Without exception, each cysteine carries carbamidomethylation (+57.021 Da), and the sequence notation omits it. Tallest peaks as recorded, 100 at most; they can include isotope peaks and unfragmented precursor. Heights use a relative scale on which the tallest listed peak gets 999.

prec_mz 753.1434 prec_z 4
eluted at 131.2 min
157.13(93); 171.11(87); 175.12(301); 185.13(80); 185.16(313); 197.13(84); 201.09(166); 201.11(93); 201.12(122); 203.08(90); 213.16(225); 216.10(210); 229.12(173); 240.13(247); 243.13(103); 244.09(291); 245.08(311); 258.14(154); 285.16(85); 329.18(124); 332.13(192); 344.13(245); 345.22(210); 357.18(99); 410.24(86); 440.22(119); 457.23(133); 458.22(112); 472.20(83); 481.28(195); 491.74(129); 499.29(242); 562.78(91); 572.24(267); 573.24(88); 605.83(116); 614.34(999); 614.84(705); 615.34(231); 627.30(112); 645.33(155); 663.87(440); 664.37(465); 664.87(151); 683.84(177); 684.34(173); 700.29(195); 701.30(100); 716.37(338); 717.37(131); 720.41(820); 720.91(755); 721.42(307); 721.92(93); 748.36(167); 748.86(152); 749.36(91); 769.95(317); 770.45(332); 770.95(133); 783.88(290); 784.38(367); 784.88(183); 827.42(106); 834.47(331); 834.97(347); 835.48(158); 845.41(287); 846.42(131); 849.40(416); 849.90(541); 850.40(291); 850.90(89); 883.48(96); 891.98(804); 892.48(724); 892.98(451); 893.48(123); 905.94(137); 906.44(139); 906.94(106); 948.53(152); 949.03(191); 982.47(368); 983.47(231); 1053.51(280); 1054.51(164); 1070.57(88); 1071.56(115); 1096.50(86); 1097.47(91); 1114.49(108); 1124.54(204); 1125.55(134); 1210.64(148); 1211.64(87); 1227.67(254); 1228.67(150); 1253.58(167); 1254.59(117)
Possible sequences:
#1 ASVAENGLEDQIDEVLVPTEEVIEVRR 0.90
Molecular formula: C128H213N35O48; Intensity explained: 52%; From protein: Transcription termination/antitermination protein NusG (nusG, Q5LMP7); Protein positions: 24-50; Taxon: Ruegeria pomeroyi; Observed mass: 3008.544 Da
Matched peaks:
614.34: y10^2+
720.41: y12^2+
891.98: y15^2+
720.91: y12^2+ 13C
892.48: y15^2+ 13C
614.84: y10^2+ 13C
664.37: y11^2+ 13C
892.98: y15^2+ 13C2
663.87: y11^2+
834.97: y14^2+ 13C
770.45: y13^2+ 13C
834.47: y14^2+
769.95: y13^2+
721.42: y12^2+ 13C2
175.12: y1
1227.67: y10
240.13: b3-H2O
615.34: y10^2+ 13C2
949.03: y16^2+ 13C
835.48: y14^2+ 13C2
258.14: b3
948.53: y16^2+
664.87: y11^2+ 13C2
1228.67: y10 13C
1210.64: y10-NH3
770.95: y13^2+ 13C2
457.23: internal IDEV
329.18: b4
893.48: y15^2+ 13C3
440.22: b5-H2O
605.83: y10-NH3^2+
458.22: b5
1114.49: b11
357.18: internal DQI
883.48: y15-NH3^2+
721.92: y12^2+ 13C3
1097.47: b11-NH3
1211.64: y10-NH3 13C
1096.50: b11-H2O
285.16: internal NGL
472.20: internal DQID

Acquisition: The study's record names Alteromonas macleodii and Ruegeria pomeroyi DSS-3. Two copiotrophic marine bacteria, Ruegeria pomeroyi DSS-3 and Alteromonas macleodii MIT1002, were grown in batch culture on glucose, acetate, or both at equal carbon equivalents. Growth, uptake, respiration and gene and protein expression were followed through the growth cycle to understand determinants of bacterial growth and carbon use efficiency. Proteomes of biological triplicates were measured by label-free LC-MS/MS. Protease for the digest: trypsin. What were the spectra measured on? Orbitrap Fusion.